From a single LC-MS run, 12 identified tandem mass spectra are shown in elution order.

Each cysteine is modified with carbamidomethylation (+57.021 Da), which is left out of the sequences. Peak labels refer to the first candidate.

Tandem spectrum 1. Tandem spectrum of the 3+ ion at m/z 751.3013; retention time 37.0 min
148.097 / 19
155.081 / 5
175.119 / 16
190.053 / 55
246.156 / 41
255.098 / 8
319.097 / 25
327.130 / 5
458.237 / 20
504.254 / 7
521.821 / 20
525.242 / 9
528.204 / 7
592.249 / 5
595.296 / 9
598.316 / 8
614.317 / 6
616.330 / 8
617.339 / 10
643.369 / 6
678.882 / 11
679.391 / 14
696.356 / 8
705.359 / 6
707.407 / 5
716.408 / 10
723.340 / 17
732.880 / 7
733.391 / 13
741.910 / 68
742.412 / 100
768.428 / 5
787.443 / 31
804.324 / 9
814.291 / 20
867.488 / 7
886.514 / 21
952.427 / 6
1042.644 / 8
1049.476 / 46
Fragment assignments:
175.12,y1 +R
246.16,y2 +A
458.24,y4 +PD
595.30,y5 +H
952.43,y10
1049.48,y11 +P
525.24,y11²⁺
190.05,b1 +[+42.0106]-M[+15.9949]
319.10,b2 +E
255.10,b2-CH4SO
327.13,int(GGDP)
What it could be:
1. [+42.0106]-M[+15.9949]EAPGSGGGDGGGDPGGDGAHPDAR 0.90

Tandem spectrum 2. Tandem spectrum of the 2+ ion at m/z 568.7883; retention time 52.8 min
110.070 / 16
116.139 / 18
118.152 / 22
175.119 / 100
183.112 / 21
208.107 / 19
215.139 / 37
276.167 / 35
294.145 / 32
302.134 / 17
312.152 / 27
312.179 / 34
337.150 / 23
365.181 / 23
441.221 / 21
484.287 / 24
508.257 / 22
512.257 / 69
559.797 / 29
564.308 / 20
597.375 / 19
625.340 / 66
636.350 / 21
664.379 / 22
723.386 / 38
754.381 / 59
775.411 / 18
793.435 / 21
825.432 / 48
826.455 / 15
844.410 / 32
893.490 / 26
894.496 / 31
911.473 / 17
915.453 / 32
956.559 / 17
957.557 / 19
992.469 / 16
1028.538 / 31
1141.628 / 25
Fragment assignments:
175.12,y1 +R
312.18,y2 +H
441.22,y3 +E
512.26,y4 +A
625.34,y5 +L
754.38,y6 +E
825.43,y7 +A
312.15,b3 +[-17.0265]-QVT
294.15,b3-H2O
365.18,b4-H2O
183.11,a2
302.13,int(TAE)
110.07,Imm-H
What it could be:
1. [-17.0265]-QVTAELAEHR 0.99

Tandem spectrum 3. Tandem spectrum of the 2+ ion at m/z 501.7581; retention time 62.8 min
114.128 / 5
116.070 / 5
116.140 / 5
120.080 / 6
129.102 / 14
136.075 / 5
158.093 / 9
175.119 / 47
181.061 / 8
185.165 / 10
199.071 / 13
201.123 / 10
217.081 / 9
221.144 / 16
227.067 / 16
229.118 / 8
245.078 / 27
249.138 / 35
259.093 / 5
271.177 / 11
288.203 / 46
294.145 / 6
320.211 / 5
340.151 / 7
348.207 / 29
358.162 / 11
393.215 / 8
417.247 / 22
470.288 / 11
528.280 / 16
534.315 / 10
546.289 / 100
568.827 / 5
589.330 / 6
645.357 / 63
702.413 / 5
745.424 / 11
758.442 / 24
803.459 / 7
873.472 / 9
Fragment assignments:
175.12,y1 +R
288.20,y2 +I
417.25,y3 +E
546.29,y4 +E
645.36,y5 +V
758.44,y6 +L
873.47,y7 +D
245.08,b2 +ED
358.16,b3 +L
158.09,y1-NH3
271.18,y2-NH3
528.28,y4-H2O
227.07,b2-H2O
340.15,b3-H2O
217.08,a2
201.12,int(DL-CO)
229.12,int(DL)
259.09,int(EE)
What it could be:
1. EDLVEEIR 0.99

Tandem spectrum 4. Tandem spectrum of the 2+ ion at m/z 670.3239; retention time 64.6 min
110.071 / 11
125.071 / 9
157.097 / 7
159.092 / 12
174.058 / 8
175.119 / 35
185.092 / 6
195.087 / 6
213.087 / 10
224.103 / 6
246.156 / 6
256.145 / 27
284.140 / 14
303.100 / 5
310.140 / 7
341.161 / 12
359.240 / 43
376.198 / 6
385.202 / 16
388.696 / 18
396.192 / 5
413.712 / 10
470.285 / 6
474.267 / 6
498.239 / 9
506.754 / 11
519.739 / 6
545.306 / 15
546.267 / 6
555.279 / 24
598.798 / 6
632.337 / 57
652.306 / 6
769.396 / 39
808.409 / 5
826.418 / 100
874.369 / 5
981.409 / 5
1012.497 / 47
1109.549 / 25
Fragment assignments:
175.12,y1 +R
246.16,y2 +A
359.24,y3 +L
474.27,y4 +D
545.31,y5 +A
632.34,y6 +S
769.40,y7 +H
385.20,y7²⁺
826.42,y8 +G
413.71,y8²⁺
1012.50,y9 +W
506.75,y9²⁺
1109.55,y10 +P
555.28,y10²⁺
598.80,y11²⁺ +S
981.41,b9
376.20,y7-H2O²⁺
808.41,y8-H2O
498.24,y9-NH3²⁺
213.09,b2-H2O
310.14,b3-H2O
157.10,int(SP-CO)
185.09,int(SP)
195.09,int(GH)
256.15,int(PW-CO)
284.14,int(PW)
341.16,int(PWG)
110.07,Imm-H
159.09,Imm-W
What it could be:
1. [+42.0106]-TSPWGHSADLAR 0.99

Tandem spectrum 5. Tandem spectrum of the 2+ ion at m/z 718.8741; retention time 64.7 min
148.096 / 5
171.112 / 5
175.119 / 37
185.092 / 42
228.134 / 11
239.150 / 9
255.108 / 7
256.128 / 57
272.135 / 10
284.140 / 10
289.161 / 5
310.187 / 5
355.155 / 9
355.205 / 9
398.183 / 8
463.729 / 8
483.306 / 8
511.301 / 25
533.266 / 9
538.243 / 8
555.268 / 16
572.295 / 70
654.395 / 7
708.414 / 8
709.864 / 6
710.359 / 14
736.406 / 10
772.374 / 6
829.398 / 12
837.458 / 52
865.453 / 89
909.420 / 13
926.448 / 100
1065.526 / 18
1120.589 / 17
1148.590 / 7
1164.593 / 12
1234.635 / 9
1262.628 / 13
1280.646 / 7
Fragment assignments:
175.12,y1 +R
289.16,y2 +N
572.30,y4 +PW
772.37,y6 +AE
829.40,y7 +G
926.45,y8 +P
463.73,y8²⁺
185.09,b2 +[+42.0106]-AA
256.13,b3 +A
511.30,b5 +VR
736.41,b8 +PGA
865.45,b9 +E
1148.59,b11 +PW
1262.63,b12 +N
272.14,y2-NH3
555.27,y4-NH3
909.42,y8-NH3
1065.53,y9-NH3
533.27,y9-NH3²⁺
1164.59,y10-NH3
1234.64,y11-H2O
228.13,a3
483.31,a5
708.41,a8
837.46,a9
1120.59,a11
709.86,precursor-H2O²⁺
710.36,precursor-NH3²⁺
171.11,int(AV)
284.14,int(PW)
398.18,int(PWN)
What it could be:
1. [+42.0106]-AAAVRPGAEPWNR 0.99

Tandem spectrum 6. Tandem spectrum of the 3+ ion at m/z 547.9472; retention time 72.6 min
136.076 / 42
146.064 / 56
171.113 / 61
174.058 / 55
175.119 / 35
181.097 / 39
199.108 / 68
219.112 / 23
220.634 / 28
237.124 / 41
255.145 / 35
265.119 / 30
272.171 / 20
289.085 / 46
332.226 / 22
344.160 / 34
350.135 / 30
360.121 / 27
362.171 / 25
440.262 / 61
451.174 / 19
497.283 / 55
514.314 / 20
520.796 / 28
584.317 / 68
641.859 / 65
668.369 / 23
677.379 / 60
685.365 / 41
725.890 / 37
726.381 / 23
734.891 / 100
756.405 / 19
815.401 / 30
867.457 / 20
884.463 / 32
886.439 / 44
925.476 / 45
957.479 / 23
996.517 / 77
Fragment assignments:
175.12,y1 +R
272.17,y2 +P
440.26,y4 +PA
220.63,y4²⁺
497.28,y5 +G
584.32,y6 +S
685.37,y7 +T
520.80,y11²⁺
641.86,y13²⁺ +LE
677.38,y14²⁺ +A
734.89,y15²⁺ +D
174.06,b1 +[+42.0106]-M
289.09,b2 +D
360.12,b3 +A
957.48,b9
255.15,y2-NH3
668.37,y14-H2O²⁺
725.89,y15-H2O²⁺
726.38,y15-NH3²⁺
146.06,a1
171.11,int(AV)
What it could be:
1. [+42.0106]-MDALEKGAVTSGPAPR 0.98

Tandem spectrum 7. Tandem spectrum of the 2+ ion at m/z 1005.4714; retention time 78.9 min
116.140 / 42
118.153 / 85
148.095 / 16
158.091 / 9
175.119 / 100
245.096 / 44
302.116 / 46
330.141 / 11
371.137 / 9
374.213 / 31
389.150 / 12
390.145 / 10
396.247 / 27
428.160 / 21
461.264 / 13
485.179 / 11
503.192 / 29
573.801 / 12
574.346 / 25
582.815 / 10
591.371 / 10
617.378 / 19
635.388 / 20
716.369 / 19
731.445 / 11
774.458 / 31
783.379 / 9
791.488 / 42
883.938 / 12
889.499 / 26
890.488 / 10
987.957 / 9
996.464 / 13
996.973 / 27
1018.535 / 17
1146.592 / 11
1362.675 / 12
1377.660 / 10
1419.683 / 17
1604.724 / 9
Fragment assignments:
175.12,y1 +R
591.37,y4 +LFR
791.49,y6 +TV
245.10,b2 +[+42.0106]-AM
302.12,b3 +G
389.15,b4 +S
503.19,b6 +GG
158.09,y1-NH3
461.26,y3-NH3
574.35,y4-NH3
774.46,y6-NH3
1018.54,y8-NH3
1146.59,y9-NH3
573.80,y9-NH3²⁺
1362.68,y11-NH3
1419.68,y12-NH3
371.14,b4-H2O
428.16,b5-H2O
485.18,b6-H2O
996.46,precursor-H2O²⁺
996.97,precursor-H2O²⁺ isotope
What it could be:
1. [+42.0106]-AMGSGGAGSEQEDTVLFRR 0.90

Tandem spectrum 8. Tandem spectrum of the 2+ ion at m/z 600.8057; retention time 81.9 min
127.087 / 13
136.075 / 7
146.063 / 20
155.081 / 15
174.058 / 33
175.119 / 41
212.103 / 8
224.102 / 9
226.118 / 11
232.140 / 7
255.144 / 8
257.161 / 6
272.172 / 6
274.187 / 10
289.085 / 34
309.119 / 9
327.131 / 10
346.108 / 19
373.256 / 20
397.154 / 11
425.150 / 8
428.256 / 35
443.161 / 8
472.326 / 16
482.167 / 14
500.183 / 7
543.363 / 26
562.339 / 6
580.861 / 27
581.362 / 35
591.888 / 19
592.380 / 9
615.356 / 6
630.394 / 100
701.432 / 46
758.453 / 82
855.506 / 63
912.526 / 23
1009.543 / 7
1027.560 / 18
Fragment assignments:
175.12,y1 +R
274.19,y2 +V
373.26,y3 +V
472.33,y4 +V
543.36,y5 +A
630.39,y6 +S
701.43,y7 +A
758.45,y8 +G
855.51,y9 +P
428.26,y9²⁺
912.53,y10 +G
1027.56,y11 +D
174.06,b1 +[+42.0106]-M
289.09,b2 +D
346.11,b3 +G
443.16,b4 +P
500.18,b5 +G
257.16,y2-NH3
1009.54,y11-H2O
425.15,b4-H2O
482.17,b5-H2O
146.06,a1
127.09,int(GP-CO)
155.08,int(GP)
212.10,int(GPG)
226.12,int(PGA)
327.13,int(DGPG)
What it could be:
1. [+42.0106]-MDGPGASAVVVR 0.99

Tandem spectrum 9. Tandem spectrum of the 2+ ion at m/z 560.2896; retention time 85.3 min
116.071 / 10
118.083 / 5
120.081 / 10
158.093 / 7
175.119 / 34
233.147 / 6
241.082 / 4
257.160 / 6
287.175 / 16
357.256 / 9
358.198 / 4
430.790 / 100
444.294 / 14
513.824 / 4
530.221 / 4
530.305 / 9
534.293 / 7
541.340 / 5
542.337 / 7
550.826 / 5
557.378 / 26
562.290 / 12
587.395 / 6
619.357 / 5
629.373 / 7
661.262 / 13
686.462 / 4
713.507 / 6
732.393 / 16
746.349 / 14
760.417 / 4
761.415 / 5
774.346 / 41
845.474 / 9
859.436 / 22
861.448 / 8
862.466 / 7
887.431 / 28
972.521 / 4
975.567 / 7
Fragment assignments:
233.15,y2 +IT
530.22,b4
661.26,b5 +M
774.35,b6 +L
887.43,b7 +I
746.35,a6
859.44,a7
What it could be:
1. DREEMLIIT 0.95

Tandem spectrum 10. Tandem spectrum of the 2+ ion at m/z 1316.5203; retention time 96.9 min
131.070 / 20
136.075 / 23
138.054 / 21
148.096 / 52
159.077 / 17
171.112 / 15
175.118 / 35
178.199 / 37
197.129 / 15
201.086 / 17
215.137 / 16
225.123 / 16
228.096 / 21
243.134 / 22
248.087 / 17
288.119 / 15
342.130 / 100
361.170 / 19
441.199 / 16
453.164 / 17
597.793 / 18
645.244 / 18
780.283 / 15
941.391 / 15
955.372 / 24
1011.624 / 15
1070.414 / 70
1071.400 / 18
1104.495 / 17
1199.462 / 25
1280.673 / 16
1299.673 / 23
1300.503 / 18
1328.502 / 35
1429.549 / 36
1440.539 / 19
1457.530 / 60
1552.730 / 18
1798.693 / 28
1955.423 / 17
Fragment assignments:
248.09,y3 +GGD
361.17,y4 +L
645.24,b5
955.37,b7 +YF
1070.41,b8 +D
1199.46,b9 +E
1328.50,b10 +E
1457.53,b11 +E
288.12,int(SAE)
342.13,int(PED)
441.20,int(PEDV)
136.08,Imm-Y
What it could be:
1. DEEDRYFDEEEPEDVSSAELGGD 0.90

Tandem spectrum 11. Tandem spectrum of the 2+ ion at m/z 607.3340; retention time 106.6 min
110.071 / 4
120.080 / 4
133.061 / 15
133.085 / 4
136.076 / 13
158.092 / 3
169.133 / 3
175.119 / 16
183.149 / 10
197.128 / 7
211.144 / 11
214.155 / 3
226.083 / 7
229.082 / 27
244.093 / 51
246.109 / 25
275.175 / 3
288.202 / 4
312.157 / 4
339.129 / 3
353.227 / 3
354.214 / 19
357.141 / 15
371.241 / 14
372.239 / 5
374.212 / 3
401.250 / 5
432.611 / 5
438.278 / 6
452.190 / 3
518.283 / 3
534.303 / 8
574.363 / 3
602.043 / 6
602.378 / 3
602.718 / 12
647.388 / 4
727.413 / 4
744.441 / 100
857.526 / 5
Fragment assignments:
175.12,y1 +R
371.24,y3 +PV
534.30,y4 +Y
647.39,y5 +L
744.44,y6 +P
857.53,y7 +I
229.08,b2 +[+42.0106]-AD
357.14,b3 +Q
158.09,y1-NH3
354.21,y3-NH3
727.41,y6-NH3
339.13,b3-H2O
169.13,int(PV-CO)
183.15,int(IP-CO)
197.13,int(PV)
211.14,int(IP)
244.09,int(DQ)
136.08,Imm-Y
What it could be:
1. [+42.0106]-ADQIPLYPVR 0.99

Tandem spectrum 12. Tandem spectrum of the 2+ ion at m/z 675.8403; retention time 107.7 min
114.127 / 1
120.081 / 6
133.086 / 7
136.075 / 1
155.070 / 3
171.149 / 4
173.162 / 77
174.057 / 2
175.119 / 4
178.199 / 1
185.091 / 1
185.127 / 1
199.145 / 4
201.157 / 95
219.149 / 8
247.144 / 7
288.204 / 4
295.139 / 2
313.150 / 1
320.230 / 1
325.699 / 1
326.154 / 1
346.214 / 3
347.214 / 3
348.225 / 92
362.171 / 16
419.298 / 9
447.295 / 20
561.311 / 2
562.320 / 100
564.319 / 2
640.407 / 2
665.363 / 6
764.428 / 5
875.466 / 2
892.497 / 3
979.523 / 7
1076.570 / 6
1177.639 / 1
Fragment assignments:
175.12,y1 +R
288.20,y2 +I
564.32,y4 +FE
665.36,y5 +T
764.43,y6 +V
892.50,y7 +Q
979.52,y8 +S
1076.57,y9 +P
1177.64,y10 +T
174.06,b1 +[+42.0106]-M
875.47,y7-NH3
120.08,Imm-F
What it could be:
1. [+42.0106]-MTPSQVTFEIR 0.90

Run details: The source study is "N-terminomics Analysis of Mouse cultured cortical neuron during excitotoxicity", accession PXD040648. Material from Mus musculus was analysed. RIPA lysates, acetone precipitation, reduction/alkylation, light/heavy formaldehyde dimethylation, 1:1 mixing, trypsin digestion, polyglycerol-aldehyde negative selection of N-terminal peptides (TAILS), SDB-RPS desalting, fractionation, LC-MS/MS on LTQ-Orbitrap. The sample: strain: C57BL/6; material: primary cortical neurons (embryonic, 7 days in vitro); medium: neurobasal medium with B27; extract: N-terminal peptide enrichment (TAILS); fraction: fraction 1. Digested with trypsin. Acquisition details: instrument LTQ Orbitrap, fragmentation HCD.